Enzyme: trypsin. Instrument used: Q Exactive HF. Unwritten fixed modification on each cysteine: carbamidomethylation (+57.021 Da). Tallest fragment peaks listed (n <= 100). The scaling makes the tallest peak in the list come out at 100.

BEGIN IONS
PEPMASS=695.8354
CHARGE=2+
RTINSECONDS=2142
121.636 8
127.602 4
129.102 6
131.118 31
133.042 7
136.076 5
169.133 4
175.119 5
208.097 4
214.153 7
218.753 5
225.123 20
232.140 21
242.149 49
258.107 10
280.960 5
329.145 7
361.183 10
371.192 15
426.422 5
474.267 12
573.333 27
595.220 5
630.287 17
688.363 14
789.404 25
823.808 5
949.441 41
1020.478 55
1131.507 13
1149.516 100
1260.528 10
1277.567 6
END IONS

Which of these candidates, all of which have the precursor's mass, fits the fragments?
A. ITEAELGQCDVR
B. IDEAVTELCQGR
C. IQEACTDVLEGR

C, sequence IQEACTDVLEGR.

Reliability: 99%
Ions assigned: 175.119 y1 | 232.140 y2 | 361.183 y3 | 474.267 y4 | 573.333 y5 | 688.363 y6 | 789.404 y7 | 949.441 y8 | 1020.478 y9 | 1149.516 y10 | 1277.567 y11 | 242.149 b2 | 371.192 b3 | 1131.507 y10-H2O | 630.287 y11-H2O++ | 225.123 b2-NH3 | 214.153 a2 | 258.107 internal QE | 329.145 internal QEA | 133.042 Imm-C(cam)